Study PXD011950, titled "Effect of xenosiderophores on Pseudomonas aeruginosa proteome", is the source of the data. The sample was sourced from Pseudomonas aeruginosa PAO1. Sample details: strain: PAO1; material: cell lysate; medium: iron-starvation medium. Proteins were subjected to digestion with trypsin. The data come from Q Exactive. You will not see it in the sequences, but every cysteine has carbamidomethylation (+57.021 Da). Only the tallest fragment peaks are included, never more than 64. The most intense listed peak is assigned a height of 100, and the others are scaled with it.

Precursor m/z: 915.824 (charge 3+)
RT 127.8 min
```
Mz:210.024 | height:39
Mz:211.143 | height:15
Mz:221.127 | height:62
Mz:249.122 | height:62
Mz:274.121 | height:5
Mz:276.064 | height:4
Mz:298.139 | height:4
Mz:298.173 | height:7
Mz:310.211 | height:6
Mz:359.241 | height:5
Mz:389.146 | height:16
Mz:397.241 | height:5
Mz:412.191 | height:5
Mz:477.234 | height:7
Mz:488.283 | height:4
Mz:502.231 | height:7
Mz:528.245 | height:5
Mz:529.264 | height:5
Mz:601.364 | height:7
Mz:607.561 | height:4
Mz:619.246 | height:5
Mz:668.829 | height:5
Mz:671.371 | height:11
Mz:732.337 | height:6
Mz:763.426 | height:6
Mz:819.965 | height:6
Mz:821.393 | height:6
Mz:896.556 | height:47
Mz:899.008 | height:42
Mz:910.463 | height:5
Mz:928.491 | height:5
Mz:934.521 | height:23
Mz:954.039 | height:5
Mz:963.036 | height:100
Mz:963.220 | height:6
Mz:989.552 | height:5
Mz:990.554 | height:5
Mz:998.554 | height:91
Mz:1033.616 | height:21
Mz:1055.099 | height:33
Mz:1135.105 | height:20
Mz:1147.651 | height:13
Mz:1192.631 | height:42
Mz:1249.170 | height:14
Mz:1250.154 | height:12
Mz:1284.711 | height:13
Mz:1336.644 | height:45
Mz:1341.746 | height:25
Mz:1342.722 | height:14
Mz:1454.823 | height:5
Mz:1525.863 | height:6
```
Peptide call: TFIDCLAGAGTLALGHNHPVVIEAIR (0.99)
Mods: only the fixed ones
Elemental formula: C122H197N35O35S
Matched intensity: 79%
Bonds covered: 19 of 25
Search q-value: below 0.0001
Observed mass: 2744.450 Da
Stretches of unproven order: T1-F2, G10-T11, P19-V21, A24-R26
Explained peaks: 221.13 is a(2); 249.12 is b(2); 274.12 is internal CL; 276.06 is internal DC; 359.24 is y(3); 389.15 is internal IDC; 477.23 is b(4); 488.28 is y(4); 502.23 is internal IDCL; 601.36 is y(5); 619.25 is b(5)-H2O; 671.37 is y(12)++; 732.34 is b(6)-H2O; 763.43 is y(14)++; 819.97 is y(15)++; 821.39 is b(7); 896.56 is y(8); 899.01 is y(17)++; 934.52 is y(18)++; 954.04 is y(19)-H2O++; 963.04 is y(19)++; 989.55 is y(20)-H2O++; 998.55 is y(20)++; 1033.62 is y(9); 1055.10 is y(21)++; 1135.11 is y(22)++; 1147.65 is y(10); 1192.63 is y(23)++; 1249.17 is y(24)++; 1284.71 is y(11); 1341.75 is y(12); 1454.82 is y(13); 1525.86 is y(14)